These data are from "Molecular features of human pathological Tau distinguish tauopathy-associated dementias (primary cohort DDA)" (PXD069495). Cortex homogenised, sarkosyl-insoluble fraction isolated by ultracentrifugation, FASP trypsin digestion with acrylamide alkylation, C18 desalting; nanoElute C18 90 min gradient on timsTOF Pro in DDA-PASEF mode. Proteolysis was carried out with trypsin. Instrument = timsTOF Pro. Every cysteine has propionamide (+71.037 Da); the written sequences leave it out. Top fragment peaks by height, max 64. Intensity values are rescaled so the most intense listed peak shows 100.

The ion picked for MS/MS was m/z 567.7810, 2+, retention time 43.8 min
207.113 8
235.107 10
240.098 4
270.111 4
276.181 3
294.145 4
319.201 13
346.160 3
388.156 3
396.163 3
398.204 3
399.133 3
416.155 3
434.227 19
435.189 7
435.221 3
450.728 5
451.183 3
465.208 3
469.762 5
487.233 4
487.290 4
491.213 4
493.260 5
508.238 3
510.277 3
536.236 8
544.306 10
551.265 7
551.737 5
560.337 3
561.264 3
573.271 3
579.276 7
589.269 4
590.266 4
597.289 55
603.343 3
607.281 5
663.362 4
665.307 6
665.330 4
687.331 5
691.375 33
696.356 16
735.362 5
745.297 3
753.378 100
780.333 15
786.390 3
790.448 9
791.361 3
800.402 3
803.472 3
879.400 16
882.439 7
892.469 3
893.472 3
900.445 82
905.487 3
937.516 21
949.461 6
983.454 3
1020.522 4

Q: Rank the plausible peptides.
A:
1) AYFGVYDTAK	very high, 99%

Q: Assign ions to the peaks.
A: a2 = 207.11, b2 = 235.11, y3 = 319.20, y4 = 434.23, int. GVYD = 435.19, y8^2 = 450.73, int. YDTA = 451.18, y5-H2O = 579.28, y5 = 597.29, y6 = 696.36, y7-H2O = 735.36, y7 = 753.38, y8-H2O = 882.44, y8 = 900.45

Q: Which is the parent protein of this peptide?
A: ADP/ATP translocase 1 (SLC25A4, P12235), residues 190 to 199; number of other genes with the same peptide: 1.

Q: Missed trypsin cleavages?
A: Missed sites: 0.

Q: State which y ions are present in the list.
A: y3, y4, y5, y6, y7 and y8.

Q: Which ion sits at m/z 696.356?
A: The m/z 696.356 peak is y6, meaning the last 6 residues (VYDTAK), charge 1+.